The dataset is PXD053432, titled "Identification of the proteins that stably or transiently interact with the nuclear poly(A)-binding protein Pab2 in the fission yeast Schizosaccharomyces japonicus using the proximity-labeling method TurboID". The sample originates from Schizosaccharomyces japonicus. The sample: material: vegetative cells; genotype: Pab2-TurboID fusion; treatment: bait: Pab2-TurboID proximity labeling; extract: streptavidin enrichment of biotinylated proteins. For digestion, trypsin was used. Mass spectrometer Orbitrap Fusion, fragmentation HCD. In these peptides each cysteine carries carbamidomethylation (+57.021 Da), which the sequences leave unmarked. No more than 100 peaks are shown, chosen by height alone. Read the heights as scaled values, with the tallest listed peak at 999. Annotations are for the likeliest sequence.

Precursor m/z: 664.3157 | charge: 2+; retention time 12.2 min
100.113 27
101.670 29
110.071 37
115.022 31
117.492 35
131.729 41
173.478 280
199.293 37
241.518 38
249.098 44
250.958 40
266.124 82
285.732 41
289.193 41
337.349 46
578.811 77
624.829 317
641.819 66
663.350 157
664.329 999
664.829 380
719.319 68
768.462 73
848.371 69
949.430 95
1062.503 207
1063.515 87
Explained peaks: immonium H at 110.071; b2-NH3 at 249.098; b2 at 266.124; y7 at 848.371; y9 at 1062.503; y9 iso1 at 1063.515
Candidate: HQLTEEEASQR
Est. probability: 90%
Also possible: none found
Molecular formula: C53H86N18O22
Calculated monoisotopic mass: 1326.6164 Da
Mass error: +0.3 ppm
Explained intensity: 15%
Cleavages seen: 2 of 10
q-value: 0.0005
Species: Schizosaccharomyces japonicus
Measured neutral mass: 1326.617 Da
Order not fixed by the main ion series: H1-Q2, L3-T4, E5-R11